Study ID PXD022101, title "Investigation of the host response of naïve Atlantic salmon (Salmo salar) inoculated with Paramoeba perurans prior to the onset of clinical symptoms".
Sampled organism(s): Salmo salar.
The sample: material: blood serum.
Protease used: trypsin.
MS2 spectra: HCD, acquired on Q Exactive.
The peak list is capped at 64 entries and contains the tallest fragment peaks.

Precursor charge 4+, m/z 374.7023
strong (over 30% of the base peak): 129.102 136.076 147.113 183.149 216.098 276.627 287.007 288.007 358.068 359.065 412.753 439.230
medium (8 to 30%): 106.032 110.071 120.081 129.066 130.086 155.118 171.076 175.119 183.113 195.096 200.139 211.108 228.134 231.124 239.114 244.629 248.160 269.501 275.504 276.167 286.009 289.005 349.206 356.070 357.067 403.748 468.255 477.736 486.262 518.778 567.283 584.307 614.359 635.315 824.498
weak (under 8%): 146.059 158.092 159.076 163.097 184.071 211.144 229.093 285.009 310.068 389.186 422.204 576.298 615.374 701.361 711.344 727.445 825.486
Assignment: TNLNNDPIKHTTK (confidence 0.99)
Formula: C63H106N20O22
Precursor mass error: +0.7 ppm
Protein match: Apolipoprotein B-100 (LOC106571178, A0A1S3M854)
Organism: Salmo salar
Precursor neutral mass: 1494.780 Da
Residues whose order the peaks leave open: T1-N2, N4-D6
Labelled peaks: 110.071 (immonium H), 129.102 (y1-H2O+), 130.086 (y1-NH3+), 147.113 (y1+), 216.098 (b2+), 248.160 (y2+), 275.504 (y7+++), 349.206 (y3+), 403.748 (y7-H2O++), 412.753 (y7++), 468.255 (y4-H2O+), 486.262 (y4+), 518.778 (y9-NH3++), 584.307 (y10++), 614.359 (y5+), 727.445 (y6+), 824.498 (y7+)